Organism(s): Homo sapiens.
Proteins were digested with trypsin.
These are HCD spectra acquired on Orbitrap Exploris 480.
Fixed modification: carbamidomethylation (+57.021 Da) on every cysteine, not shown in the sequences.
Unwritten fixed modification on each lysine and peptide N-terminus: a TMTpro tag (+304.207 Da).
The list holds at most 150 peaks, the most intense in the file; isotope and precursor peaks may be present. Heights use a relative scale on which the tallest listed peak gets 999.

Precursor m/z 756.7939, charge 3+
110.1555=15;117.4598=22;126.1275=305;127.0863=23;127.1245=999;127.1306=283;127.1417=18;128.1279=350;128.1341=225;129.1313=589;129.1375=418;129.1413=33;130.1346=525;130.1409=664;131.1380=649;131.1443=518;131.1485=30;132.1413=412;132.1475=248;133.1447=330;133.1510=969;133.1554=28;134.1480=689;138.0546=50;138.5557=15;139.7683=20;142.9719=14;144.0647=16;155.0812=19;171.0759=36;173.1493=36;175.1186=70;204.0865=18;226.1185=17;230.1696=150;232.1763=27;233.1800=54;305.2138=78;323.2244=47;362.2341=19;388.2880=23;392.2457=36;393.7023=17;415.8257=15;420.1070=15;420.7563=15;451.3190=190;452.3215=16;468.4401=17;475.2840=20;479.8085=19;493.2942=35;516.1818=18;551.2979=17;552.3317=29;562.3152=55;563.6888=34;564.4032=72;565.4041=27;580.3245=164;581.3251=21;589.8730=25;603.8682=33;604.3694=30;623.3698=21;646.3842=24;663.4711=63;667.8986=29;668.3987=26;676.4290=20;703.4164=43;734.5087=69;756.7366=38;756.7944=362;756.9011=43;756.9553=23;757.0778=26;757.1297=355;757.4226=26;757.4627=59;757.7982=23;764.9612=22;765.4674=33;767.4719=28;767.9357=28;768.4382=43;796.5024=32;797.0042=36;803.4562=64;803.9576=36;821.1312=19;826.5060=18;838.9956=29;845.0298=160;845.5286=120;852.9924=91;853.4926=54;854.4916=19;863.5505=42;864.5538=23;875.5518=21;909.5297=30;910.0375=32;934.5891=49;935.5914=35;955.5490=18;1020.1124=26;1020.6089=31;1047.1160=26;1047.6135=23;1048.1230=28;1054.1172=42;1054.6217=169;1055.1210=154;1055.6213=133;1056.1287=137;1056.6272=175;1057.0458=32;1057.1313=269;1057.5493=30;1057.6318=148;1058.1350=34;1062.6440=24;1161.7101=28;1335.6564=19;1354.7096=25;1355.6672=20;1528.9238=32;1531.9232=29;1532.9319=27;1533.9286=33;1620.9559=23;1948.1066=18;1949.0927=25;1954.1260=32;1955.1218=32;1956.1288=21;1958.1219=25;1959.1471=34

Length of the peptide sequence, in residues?
13 residues in total.

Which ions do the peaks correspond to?
451.3190 -> y1 +K, 564.4032 -> y2 +L, 663.4711 -> y3 +V, 734.5087 -> y4 +A, 863.5505 -> y5 +E, 934.5891 -> y6 +A, 1062.6440 -> y7 +Q, 796.5024 -> y9²⁺ +PK, 845.0298 -> y10²⁺ +P, 563.6888 -> y10³⁺, 392.2457 -> b1 +S, 493.2942 -> b2 +T, 580.3245 -> b3 +S, 603.8682 -> b6²⁺ +PPK, 667.8986 -> b7²⁺ +Q, 703.4164 -> b8²⁺ +A, 767.9357 -> b9²⁺ +E, 803.4562 -> b10²⁺ +A, 852.9924 -> b11²⁺ +V, 909.5297 -> b12²⁺ +L, 475.2840 -> b2-H2O, 562.3152 -> b3-H2O, 552.3317 -> a3, 756.7944 -> parent³⁺, 826.5060 -> internal PPKQA, 955.5490 -> internal PPKQAE, 305.2138 -> cleaved tag, 126.1275 -> tag reporter, 127.1245 -> tag reporter, 127.1306 -> tag reporter, 128.1279 -> tag reporter, 128.1341 -> tag reporter, 129.1313 -> tag reporter, 129.1375 -> tag reporter, 129.1413 -> tag reporter, 130.1346 -> tag reporter, 130.1409 -> tag reporter, 131.1380 -> tag reporter, 131.1443 -> tag reporter, 131.1485 -> tag reporter, 132.1413 -> tag reporter, 132.1475 -> tag reporter, 133.1447 -> tag reporter, 133.1510 -> tag reporter, 133.1554 -> tag reporter, 134.1480 -> tag reporter, 452.3215 -> y1 isotope, 565.4041 -> y2 isotope, 581.3251 -> b3 isotope, 604.3694 -> b6²⁺ isotope, 668.3987 -> b7²⁺ isotope, 768.4382 -> b9²⁺ isotope, 797.0042 -> y9²⁺ isotope, 803.9576 -> b10²⁺ isotope, 845.5286 -> y10²⁺ isotope, 853.4926 -> b11²⁺ isotope, 864.5538 -> y5 isotope, 910.0375 -> b12²⁺ isotope, 935.5914 -> y6 isotope

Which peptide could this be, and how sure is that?
STSPPKQAEAVLK
P(correct): 0.99